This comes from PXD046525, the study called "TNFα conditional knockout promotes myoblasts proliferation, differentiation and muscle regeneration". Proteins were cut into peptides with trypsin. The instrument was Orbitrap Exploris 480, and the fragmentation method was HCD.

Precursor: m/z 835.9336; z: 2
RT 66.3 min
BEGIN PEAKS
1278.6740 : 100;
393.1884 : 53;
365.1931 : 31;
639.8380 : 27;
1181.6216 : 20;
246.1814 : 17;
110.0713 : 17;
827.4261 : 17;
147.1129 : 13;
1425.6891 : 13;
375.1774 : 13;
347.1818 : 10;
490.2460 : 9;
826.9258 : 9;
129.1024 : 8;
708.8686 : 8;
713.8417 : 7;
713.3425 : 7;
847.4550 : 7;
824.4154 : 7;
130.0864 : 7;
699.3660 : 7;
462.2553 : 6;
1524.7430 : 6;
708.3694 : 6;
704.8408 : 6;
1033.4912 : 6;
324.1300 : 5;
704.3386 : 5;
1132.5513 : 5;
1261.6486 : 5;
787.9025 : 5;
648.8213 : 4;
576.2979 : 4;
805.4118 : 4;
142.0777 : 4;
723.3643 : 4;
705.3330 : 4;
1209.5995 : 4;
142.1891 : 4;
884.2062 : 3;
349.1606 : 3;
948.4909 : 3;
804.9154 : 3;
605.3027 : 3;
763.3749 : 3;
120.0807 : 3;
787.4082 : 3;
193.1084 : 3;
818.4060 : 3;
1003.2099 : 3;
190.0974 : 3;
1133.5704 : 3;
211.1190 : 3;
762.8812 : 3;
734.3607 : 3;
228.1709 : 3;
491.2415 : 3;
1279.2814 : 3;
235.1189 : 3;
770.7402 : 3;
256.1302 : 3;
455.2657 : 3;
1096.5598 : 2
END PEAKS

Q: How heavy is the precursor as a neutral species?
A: The calculation (m/z − 1.00728) × 2 returns 1669.853 Da.

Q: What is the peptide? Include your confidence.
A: PGTHPPFITFNSEVK
Conf.: very strong
Alternatives: none found

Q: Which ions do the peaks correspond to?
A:
y_1 147.1129
y_2 246.1814
y_4 462.2553
y_5 576.2979
y_6 723.3643
y_7 824.4154
y_10 1181.6216
y_11 1278.6740
y_11++ 639.8380
y_12++ 708.3694
y_14++ 787.4082
b_3 256.1302
b_4 393.1884
b_5 490.2460
b_7 734.3607
b_8 847.4550
b_9 948.4909
b_11 1209.5995
b_11++ 605.3027
b_12++ 648.8213
b_13 1425.6891
b_13++ 713.3425
b_14 1524.7430
b_14++ 762.8812
y_1-H2O 129.1024
y_1-NH3 130.0864
y_2-H2O 228.1709
y_11-NH3 1261.6486
y_12-H2O++ 699.3660
b_4-H2O 375.1774
b_13-H2O++ 704.3386
b_13-NH3++ 704.8408
a_4 365.1931
precursor-H2O++ 826.9258
precursor-NH3++ 827.4261
internal HP 235.1189
internal PPFI 455.2657
Imm-H 110.0713
Imm-F 120.0807
y_12++ isotope 708.8686
b_13++ isotope 713.8417

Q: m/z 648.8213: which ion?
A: m/z 648.8213 is identified as b_12++, representing the first 12 residues (PGTHPPFITFNS), charge 2+.

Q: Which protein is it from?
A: Chloride intracellular channel protein 4 (Clic4, Q9QYB1), residues 71 to 85.

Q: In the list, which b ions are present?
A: b3, b4, b5, b7, b8, b9, b11, b12, b13 and b14.

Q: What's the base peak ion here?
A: Assignment for m/z 1278.6740: y_11, i.e. the last 11 residues (PPFITFNSEVK), charge 1+.